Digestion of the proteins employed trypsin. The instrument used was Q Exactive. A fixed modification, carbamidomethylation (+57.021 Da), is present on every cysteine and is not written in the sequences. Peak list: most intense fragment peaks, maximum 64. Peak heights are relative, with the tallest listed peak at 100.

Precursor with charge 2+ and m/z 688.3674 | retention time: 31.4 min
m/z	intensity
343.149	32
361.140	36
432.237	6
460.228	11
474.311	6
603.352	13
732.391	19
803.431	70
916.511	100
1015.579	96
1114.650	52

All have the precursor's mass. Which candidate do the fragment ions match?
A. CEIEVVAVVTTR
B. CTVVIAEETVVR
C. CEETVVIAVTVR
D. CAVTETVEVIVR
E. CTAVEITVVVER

The answer is CTVVIAEETVVR, option B. How many b and y ions does each candidate match? 0 for A, 8 for B, 1 for C, 0 for D and 1 for E.

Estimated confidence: secure
Fragment annotation: 474.311 [y4]; 603.352 [y5]; 732.391 [y6]; 803.431 [y7]; 916.511 [y8]; 1015.579 [y9]; 1114.650 [y10]; 460.228 [b4]; 343.149 [b3-H2O]